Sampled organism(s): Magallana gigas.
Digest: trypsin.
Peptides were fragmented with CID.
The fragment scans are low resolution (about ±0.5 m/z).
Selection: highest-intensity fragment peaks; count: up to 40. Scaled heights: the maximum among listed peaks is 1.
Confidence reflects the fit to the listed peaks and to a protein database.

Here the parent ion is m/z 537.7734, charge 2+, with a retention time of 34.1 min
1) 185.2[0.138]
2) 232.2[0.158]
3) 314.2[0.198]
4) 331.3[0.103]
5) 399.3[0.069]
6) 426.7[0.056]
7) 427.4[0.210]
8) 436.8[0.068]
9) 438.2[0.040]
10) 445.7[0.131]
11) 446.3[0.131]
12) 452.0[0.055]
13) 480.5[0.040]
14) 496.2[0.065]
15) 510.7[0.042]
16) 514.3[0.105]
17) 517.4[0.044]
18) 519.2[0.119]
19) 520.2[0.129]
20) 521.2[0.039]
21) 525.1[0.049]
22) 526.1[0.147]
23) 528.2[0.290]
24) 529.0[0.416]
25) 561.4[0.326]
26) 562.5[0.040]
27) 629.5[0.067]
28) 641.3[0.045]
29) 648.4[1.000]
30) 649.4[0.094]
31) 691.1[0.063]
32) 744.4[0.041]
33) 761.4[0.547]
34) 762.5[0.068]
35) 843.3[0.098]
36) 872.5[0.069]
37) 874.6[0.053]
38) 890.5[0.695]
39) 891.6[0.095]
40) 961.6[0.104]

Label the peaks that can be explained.
648.4 y6, 890.5 y8, 761.4 y7, 529.0 p-H2O++, 561.4 y5, 427.4 b4, 314.2 b3, 232.2 y2, 185.2 b2, 445.7 y8++, 446.3 y4, 514.3 b5, 961.6 y9, 331.3 y3, 891.6 y8 isotope, 649.4 y6 isotope, 399.3 a4, 762.5 y7 isotope, 436.8 y8-H2O++, 629.5 b6, 496.2 b5-H2O, 562.5 y5 isotope

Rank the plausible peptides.
IAELSDDVGR 99%